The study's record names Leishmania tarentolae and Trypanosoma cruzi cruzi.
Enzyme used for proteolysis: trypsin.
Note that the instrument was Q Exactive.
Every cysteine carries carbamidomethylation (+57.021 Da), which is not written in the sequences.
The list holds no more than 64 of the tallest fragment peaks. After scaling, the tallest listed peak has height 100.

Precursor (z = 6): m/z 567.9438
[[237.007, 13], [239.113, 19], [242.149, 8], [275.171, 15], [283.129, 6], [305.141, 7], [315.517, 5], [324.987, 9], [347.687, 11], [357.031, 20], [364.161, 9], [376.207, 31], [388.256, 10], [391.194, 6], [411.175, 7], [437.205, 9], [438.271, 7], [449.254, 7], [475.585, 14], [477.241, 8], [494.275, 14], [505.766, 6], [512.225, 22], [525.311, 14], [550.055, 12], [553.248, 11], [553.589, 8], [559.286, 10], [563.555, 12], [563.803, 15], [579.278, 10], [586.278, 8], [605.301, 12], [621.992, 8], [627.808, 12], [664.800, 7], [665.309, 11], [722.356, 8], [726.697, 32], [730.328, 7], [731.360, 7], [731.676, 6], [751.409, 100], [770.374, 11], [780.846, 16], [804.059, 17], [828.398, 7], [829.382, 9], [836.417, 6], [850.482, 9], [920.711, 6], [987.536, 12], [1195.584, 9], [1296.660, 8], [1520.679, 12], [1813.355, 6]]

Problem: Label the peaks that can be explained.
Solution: 275.171 -> y3 +GAK, 388.256 -> y4 +L, 525.311 -> y5 +H, 751.409 -> y7 +PE, 376.207 -> y7^2+, 850.482 -> y8 +V, 987.536 -> y9 +H, 494.275 -> y9^2+, 726.697 -> y18^3+, 770.374 -> y19^3+ +M, 804.059 -> y20^3+ +T, 836.417 -> y21^3+ +P, 411.175 -> b3 +SWH, 512.225 -> b4 +T, 305.141 -> b5^2+ +P, 722.356 -> b6 +L, 731.360 -> y13-NH3^2+, 239.113 -> int HT, 242.149 -> int LGA, 364.161 -> int PEH, 391.194 -> int VQY, 605.301 -> int PEHLGA

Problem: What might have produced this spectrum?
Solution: SWHTPLSSPTMWEREVQYAEHVPEHLGAK, probability 0.99

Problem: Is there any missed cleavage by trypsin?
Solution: 1 altogether: after R14.

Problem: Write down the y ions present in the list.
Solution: y3, y4, y5, y7, y8, y9, y18, y19, y20 and y21.

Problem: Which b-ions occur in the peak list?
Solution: b3, b4, b5 and b6.

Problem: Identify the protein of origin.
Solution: Uncharacterized protein (C3747_255g28, A0A2V2VQB6, Trypanosoma cruzi), residues 132 to 160 (shared; other genes: 2).